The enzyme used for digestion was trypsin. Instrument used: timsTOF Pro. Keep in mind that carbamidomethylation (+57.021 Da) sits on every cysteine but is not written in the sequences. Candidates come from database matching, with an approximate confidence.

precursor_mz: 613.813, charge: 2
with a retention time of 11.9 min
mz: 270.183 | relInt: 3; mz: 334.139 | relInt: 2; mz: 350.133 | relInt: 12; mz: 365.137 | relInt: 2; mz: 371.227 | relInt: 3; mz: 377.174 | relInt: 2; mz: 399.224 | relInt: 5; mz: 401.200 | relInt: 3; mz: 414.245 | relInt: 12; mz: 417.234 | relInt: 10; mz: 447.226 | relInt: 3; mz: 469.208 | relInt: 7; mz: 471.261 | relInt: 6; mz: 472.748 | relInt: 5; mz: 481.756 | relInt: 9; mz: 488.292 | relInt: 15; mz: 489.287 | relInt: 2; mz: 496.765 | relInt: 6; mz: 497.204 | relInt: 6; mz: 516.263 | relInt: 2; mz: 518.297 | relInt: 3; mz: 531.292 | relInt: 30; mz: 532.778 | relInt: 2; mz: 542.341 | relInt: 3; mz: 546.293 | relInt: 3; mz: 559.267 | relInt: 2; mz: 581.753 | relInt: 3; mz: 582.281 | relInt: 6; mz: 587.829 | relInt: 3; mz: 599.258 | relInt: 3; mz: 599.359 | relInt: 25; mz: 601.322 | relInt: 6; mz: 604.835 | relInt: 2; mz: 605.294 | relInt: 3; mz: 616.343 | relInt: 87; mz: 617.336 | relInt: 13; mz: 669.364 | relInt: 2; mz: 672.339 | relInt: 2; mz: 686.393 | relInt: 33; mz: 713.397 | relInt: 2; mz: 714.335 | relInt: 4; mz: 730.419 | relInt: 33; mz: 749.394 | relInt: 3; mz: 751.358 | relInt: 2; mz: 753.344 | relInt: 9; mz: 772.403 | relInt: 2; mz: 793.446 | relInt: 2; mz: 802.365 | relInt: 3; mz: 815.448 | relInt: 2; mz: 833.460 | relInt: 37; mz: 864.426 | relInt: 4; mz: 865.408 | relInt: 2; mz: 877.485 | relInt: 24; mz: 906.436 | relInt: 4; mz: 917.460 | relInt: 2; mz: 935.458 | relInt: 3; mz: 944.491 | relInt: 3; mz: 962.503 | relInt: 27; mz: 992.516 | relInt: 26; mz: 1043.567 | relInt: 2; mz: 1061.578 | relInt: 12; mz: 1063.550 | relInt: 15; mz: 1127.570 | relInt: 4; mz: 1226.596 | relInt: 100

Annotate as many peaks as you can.
y4 488.292, y5 617.336, y6 730.419, y7 877.485, y8 992.516, y8(2+) 496.765, y9 1063.550, b3 350.133, b4 497.204, y4-17 471.261, y6-17 713.397, a4 469.208, p-17(2+) 605.294, int. ADF 334.139, int. ADFI 447.226

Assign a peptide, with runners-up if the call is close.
{"YADFIEANRK": "secure, 99%"}

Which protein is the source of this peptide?
Rho GTPase-activating protein 21 (Arhgap21, Q6DFV3), residues 1234 to 1243.

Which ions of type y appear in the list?
y4, y5, y6, y7, y8 and y9.